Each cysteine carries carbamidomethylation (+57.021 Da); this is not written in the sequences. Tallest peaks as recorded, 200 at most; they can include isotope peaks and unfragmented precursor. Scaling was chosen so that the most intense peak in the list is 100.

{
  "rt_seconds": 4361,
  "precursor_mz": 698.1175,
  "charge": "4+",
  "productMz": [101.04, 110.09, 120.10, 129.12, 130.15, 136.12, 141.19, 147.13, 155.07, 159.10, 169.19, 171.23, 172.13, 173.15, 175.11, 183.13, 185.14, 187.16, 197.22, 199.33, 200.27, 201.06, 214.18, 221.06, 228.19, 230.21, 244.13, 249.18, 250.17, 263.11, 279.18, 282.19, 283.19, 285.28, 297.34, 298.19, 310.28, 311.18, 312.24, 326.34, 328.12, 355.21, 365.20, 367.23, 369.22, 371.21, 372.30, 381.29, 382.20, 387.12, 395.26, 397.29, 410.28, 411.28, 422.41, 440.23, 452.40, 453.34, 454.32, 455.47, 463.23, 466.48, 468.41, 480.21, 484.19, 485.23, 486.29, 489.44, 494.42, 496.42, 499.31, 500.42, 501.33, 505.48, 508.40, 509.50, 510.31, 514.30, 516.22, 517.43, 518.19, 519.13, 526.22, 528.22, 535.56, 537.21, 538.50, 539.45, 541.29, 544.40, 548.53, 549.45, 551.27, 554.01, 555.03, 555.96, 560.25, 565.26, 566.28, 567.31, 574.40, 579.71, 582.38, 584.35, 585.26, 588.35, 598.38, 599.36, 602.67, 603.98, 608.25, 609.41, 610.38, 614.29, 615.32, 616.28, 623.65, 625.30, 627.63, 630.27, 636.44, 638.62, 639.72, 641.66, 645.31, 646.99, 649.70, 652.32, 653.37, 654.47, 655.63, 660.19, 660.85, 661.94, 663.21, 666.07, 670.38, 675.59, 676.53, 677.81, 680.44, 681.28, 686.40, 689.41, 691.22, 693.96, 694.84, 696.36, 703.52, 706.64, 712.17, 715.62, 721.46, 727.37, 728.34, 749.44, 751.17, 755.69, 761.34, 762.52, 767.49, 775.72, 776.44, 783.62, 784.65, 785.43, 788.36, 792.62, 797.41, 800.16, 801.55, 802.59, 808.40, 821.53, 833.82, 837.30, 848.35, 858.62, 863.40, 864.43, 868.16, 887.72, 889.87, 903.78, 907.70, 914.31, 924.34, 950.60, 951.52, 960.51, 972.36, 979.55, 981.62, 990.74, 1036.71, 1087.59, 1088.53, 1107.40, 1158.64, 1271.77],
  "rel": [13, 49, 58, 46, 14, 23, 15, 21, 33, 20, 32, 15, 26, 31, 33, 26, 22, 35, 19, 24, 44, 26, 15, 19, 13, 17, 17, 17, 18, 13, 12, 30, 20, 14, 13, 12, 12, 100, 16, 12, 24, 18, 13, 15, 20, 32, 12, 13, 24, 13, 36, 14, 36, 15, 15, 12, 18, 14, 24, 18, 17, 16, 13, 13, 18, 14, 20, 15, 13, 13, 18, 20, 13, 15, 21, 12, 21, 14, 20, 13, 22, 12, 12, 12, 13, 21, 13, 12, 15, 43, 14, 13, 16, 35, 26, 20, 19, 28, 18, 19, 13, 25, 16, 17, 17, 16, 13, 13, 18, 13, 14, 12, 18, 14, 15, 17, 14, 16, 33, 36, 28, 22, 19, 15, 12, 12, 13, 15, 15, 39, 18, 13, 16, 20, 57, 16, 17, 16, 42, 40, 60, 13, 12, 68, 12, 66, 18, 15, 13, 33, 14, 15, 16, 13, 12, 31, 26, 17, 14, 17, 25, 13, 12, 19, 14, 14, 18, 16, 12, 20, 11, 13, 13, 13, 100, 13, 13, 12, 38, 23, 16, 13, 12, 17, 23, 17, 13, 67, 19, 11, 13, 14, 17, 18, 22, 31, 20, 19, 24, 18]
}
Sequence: QAQVVM(ox)HDQAPALIIAHSTVYEPVR (confidence 99%)
Monoisotopic mass: 2788.4330 Da; Precursor mass error: +2.8 ppm; Explained intensity: 21%; Cleavages seen: 18 of 24; Residues the ladder does not order: Q1-A2, D8-A10, P11-A12, P23-V24
Peak labels: [(175.11, "y1"), (371.21, "y3"), (500.42, "y4"), (663.21, "y5"), (762.52, "y6"), (863.40, "y7"), (950.60, "y8"), (1087.59, "y9"), (544.40, "y9(2+)"), (1158.64, "y10"), (1271.77, "y11"), (749.44, "y13(2+)"), (833.82, "y15(2+)"), (990.74, "y18(2+)"), (706.64, "y19(3+)"), (200.27, "b2"), (328.12, "b3"), (526.22, "b5"), (646.99, "b12(2+)"), (703.52, "b13(2+)"), (172.13, "a2"), (693.96, "p-18(4+)"), (110.09, "H immonium"), (136.12, "Y immonium"), (864.43, "y7+i"), (951.52, "y8+i"), (1088.53, "y9+i")]

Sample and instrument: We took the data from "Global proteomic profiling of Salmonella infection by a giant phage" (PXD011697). The sample analysed here came from Salmonella phage SPN3US. Conditions of this sample: material: cells; medium: M9CA medium with glucose. Digestion enzyme: trypsin. Spectra were acquired on Orbitrap Fusion Lumos. The fragment scans are low resolution (about ±0.5 m/z).